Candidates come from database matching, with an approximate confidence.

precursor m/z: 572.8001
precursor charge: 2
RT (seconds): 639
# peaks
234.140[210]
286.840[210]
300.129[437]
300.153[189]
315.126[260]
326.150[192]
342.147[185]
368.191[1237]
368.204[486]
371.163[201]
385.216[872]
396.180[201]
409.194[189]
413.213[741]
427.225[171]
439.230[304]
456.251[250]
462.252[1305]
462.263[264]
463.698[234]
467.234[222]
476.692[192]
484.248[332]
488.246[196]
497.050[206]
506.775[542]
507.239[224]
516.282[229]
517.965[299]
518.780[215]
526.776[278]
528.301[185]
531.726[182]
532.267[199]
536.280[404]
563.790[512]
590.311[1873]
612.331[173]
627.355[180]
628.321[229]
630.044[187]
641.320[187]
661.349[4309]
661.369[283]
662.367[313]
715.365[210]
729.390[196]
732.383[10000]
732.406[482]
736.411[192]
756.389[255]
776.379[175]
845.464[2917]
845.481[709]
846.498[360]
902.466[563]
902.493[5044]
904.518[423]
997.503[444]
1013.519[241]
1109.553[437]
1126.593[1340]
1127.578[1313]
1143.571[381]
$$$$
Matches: {"GGQGLAAQDLSK": "very high"}
Calculated monoisotopic mass: 1143.5884 Da | Error: -2.4 ppm | Explained intensity: 66% | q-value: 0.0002 | Neutral mass: 1143.586 Da
Ions assigned: [(234.14, "y2"), (300.13, "b4"), (315.13, "int(AQD)"), (385.22, "a5"), (396.18, "b5-NH3"), (413.21, "b5"), (456.25, "a6"), (462.25, "y4"), (484.25, "b6"), (506.78, "y10-H2O++"), (563.79, "precursor-H2O++"), (590.31, "y5"), (661.35, "y6"), (715.37, "y7-NH3"), (732.38, "y7"), (845.46, "y8"), (902.49, "y9"), (1013.52, "y10-NH3")]

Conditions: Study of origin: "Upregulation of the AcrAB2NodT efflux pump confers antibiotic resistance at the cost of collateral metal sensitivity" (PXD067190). In terms of species, the sample is from Caulobacter vibrioides. Conditions of this sample: material: whole cells (total protein fraction). The peptides result from digestion with trypsin. Note that the instrument was timsTOF Pro.